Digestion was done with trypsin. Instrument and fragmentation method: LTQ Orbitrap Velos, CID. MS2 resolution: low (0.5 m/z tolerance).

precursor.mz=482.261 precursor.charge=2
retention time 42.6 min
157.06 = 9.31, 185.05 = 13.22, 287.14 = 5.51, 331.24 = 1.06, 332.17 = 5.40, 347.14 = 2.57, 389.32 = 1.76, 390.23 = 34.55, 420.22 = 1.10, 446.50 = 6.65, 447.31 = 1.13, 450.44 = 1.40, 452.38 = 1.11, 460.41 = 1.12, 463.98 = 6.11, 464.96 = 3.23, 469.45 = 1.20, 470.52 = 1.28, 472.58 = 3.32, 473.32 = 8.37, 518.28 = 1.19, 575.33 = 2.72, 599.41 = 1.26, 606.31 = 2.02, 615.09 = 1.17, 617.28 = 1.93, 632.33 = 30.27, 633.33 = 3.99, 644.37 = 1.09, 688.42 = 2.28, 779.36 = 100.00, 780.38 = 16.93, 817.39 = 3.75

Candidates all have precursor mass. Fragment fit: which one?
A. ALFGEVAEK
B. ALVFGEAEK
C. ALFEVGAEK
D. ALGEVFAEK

Choose A, ALFGEVAEK.

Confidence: almost certain
Peaks accounted for:
157.06 → a2
185.05 → b2
332.17 → b3
347.14 → y3
390.23 → y7(2+)
473.32 → precursor-H2O(2+)
518.28 → b5
575.33 → y5
617.28 → b6
632.33 → y6
633.33 → y6+i
688.42 → b7
779.36 → y7
780.38 → y7+i
817.39 → b8